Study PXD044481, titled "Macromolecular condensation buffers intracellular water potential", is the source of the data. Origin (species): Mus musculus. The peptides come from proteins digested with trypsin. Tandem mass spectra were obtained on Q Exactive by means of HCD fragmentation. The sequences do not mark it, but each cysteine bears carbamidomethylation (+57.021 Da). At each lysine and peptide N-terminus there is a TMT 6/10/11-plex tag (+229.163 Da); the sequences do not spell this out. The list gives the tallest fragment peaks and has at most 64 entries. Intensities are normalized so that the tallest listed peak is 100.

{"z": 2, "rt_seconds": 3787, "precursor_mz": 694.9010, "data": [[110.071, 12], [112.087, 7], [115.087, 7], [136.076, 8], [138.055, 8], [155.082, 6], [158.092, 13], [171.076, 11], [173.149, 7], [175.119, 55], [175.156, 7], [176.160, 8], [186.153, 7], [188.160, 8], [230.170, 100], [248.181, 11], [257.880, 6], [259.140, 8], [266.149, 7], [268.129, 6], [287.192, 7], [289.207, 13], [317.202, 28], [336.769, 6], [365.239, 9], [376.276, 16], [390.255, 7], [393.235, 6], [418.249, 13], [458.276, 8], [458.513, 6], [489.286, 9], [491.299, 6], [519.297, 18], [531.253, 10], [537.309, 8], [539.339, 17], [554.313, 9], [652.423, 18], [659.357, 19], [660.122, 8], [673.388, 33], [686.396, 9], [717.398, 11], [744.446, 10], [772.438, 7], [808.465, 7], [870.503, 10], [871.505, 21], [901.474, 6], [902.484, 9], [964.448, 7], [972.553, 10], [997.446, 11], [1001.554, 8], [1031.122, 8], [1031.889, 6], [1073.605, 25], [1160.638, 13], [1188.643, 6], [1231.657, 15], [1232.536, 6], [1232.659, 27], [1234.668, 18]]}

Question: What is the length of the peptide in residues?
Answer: Residues: 11.

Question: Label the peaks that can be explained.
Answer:
ion	m/z
y1	175.119
y8	870.503
b1	317.202
b2	418.249
b3	519.297
b5	717.398
b7	901.474
y1-NH3	158.092
y2-NH3	259.140
a1	289.207
a2	390.255
a3	491.299
imm. R-NH3	112.087
tag ion	230.170

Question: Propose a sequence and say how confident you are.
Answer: STTPTPSVITR
Assignment confidence: almost certain

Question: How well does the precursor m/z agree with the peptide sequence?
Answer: The theoretical value, m/z 694.9010, yields a relative error of 0.0 ppm.

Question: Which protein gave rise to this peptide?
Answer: Zinc finger protein 516 (Znf516, Q7TSH3), residues 921 to 931.

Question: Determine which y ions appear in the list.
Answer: y1 and y8.